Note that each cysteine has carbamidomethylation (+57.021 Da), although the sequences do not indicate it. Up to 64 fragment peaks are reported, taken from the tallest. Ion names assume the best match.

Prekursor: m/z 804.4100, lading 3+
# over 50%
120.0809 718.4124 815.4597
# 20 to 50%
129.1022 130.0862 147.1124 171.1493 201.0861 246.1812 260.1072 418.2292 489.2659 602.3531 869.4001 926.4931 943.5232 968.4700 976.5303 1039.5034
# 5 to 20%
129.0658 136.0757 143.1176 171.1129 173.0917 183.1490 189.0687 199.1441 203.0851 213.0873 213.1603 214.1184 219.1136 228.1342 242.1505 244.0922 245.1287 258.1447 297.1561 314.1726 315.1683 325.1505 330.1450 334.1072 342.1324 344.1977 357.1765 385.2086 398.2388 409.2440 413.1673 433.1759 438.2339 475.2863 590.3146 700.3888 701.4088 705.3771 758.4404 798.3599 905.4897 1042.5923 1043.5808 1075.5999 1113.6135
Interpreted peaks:
- 147.1124: y1
- 246.1812: y2
- 418.2292: y4
- 489.2659: y5
- 602.3531: y6
- 701.4088: y7
- 758.4404: y8
- 815.4597: y9
- 943.5232: y10
- 1042.5923: y11
- 1113.6135: y12
- 798.3599: b7
- 869.4001: b8
- 968.4700: b9
- 1039.5034: b10
- 129.1022: y1-H2O
- 130.0862: y1-NH3
- 926.4931: y10-NH3
- 214.1184: GGV internal
- 242.1505: AVA internal
- 244.0922: AGD internal
- 260.1072: AMG internal
- 357.1765: LAGD internal
- 413.1673: PDEA internal
Peptide call: KDVNPDEAVAMGAAVQGGVLAGDVK
Probability correct: 99%
Runners-up: none in contention
Calculated mass: 2410.2162 Da
Share of listed intensity explained: 48%
Taxon: Proteus mirabilis
Neutral mass: 2410.208 Da
Residues whose order the peaks leave open: K1-E7, M11-A13, G22-D23
Another precursor seems to contribute: VVDAM[+15.9949]VASITESLQK/2 at m/z 803.92, with b2 199.1441, b3 314.1726, b4 385.2086, y4 475.2863, y6 705.3771, y8 905.4897, y9 976.5303, y10 1075.5999

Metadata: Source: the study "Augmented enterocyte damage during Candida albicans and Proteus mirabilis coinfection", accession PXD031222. The study covers Candida albicans and Proteus mirabilis HI4320. Protease: trypsin. The peptides were measured on Q Exactive HF.